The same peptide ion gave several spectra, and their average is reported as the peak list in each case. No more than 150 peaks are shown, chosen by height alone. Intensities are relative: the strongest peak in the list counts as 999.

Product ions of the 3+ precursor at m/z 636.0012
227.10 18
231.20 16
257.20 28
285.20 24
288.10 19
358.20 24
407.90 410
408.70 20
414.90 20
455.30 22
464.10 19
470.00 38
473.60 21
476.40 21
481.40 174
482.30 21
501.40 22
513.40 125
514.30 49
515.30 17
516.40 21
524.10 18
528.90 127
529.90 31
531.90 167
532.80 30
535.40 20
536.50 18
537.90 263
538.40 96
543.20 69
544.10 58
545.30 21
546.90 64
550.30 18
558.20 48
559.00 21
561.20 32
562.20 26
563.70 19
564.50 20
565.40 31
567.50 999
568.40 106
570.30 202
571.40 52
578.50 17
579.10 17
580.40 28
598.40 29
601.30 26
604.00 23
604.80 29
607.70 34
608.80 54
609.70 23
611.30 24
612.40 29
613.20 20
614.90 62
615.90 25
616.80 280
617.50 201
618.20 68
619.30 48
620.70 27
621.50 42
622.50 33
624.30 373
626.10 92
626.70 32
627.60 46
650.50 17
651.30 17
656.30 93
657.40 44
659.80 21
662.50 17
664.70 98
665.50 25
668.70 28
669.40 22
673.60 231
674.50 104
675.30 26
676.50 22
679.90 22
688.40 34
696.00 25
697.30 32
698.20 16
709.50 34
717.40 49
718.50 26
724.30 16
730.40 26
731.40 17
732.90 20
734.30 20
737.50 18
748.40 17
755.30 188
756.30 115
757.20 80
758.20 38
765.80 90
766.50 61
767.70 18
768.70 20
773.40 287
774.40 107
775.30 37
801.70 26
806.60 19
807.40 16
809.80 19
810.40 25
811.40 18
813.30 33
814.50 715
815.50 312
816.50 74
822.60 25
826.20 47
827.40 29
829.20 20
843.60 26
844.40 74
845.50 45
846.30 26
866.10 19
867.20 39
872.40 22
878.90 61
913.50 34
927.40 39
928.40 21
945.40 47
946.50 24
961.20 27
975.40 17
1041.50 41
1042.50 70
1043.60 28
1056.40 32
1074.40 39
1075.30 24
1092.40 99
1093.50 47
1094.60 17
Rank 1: EFVGQLVATM(+15.99)PFGPGALR
Probability correct: 99%
Molecular formula: C87H136N22O24S; Calculated mass: 1904.9819 Da; Backbone bonds with an ion: 9 of 17
Peaks accounted for: {"513.40": "y5", "570.30": "y6", "717.40": "y7", "814.50": "y8", "407.90": "y8(2+)", "481.40": "y9(2+)", "531.90": "y10(2+)", "567.50": "y11(2+)", "616.80": "y12(2+)", "673.60": "y13(2+)", "561.20": "b5", "773.40": "b7", "844.40": "b8", "1092.40": "b10", "656.30": "b6-H2O", "755.30": "b7-H2O", "537.90": "b10-H2O(2+)", "765.80": "y15(2+) or b15-H2O(2+)", "514.30": "y5 isotope", "571.40": "y6 isotope", "718.50": "y7 isotope", "756.30": "b7-H2O isotope", "845.50": "b8 isotope", "1093.50": "b10 isotope"}

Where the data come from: Taxonomy: Rattus norvegicus. The peptide ions were fragmented by CID. Expect fragment mass errors of up to 0.5 m/z.